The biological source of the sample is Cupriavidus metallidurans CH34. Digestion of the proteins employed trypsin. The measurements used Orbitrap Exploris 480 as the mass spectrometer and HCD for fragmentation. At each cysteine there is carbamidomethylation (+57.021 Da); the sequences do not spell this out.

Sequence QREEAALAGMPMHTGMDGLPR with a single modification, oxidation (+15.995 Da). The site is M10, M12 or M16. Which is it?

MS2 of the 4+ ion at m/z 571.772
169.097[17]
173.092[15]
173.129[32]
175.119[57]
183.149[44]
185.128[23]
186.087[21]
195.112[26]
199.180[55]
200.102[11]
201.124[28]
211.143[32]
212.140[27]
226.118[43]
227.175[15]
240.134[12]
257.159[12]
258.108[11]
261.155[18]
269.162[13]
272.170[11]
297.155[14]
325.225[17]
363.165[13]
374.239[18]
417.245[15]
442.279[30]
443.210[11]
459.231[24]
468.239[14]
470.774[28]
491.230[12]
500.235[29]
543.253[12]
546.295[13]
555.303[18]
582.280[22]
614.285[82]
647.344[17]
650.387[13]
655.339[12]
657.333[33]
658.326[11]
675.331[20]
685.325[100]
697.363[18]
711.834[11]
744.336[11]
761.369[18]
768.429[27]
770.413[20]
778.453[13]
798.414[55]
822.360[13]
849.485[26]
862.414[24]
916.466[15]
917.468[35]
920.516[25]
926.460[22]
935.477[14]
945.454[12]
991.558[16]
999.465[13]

Placement on M16 fits y9 2+ at 500.235, y7 at 761.369 and y9 at 999.465; placement on M12 does not. Fits M16, not M10: y9 2+ at 500.235, y7 at 761.369 and y9 at 999.465. Modification site M16, peptide QREEAALAGMPMHTGM[Oxidation]DGLPR.

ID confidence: confident
Labelled peaks: 175.119 y1, 272.170 y2, 442.279 y4, 468.239 y9-CH4SO 2+, 491.230 y9-H2O 2+, 500.235 y9 2+, 543.253 b4, 614.285 b5, 657.333 a6, 685.325 b6, 697.363 y7-CH4SO, 711.834 b13 2+, 744.336 y7-NH3, 761.369 y7, 770.413 a7, 798.414 b7, 862.414 y8, 926.460 b9, 999.465 y9